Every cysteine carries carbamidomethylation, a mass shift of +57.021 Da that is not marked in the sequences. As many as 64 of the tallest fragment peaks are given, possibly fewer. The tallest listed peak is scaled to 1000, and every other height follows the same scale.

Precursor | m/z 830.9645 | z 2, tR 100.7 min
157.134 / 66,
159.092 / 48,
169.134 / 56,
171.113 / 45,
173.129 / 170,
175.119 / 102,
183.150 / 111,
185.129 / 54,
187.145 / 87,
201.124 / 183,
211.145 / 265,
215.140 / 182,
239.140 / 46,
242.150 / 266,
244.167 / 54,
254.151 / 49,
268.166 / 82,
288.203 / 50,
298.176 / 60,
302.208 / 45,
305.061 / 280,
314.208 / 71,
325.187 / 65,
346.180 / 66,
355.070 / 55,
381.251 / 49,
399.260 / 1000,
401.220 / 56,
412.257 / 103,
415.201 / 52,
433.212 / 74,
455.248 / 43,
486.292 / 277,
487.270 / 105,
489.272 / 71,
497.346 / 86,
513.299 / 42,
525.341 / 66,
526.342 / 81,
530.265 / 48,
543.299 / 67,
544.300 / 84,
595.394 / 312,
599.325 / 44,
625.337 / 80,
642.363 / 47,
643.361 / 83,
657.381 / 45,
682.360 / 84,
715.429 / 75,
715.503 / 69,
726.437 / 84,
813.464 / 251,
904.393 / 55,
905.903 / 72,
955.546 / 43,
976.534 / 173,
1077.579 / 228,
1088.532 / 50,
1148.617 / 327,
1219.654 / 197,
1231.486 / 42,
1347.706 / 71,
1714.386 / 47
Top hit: TVLQAATYSMPPILR
How sure: high
Alternative assignments: nothing close
Modifications: none
Elemental formula: C75H125N19O21S
Calculated monoisotopic mass: 1659.9018 Da
Explained intensity: 32%
Cleavages seen: 11 of 14
Observed mass: 1659.914 Da
Peak identities: 175.12 is y1; 288.20 is y2; 595.39 is y5; 726.44 is y6; 813.46 is y7; 976.53 is y8; 1077.58 is y9; 1148.62 is y10; 1219.65 is y11; 1347.71 is y12; 201.12 is b2; 314.21 is b3; 513.30 is b5; 173.13 is a2; 412.26 is int. VLQA

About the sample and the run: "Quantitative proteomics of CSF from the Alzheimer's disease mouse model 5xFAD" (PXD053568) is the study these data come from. Sampled organism(s): Mus musculus. The study tests how amyloid pathology in the 5xFAD Alzheimer's disease mouse model changes the cerebrospinal fluid proteome, using an improved CSF collection method. CSF from 7-month-old 5xFAD mice and wild-type littermates (n = 5 each) was analysed by label-free LC-MS/MS with both data-dependent and data-independent acquisition. Sample conditions: material: cerebrospinal fluid. Protease: trypsin. Spectra from Q Exactive HF, fragmentation method HCD.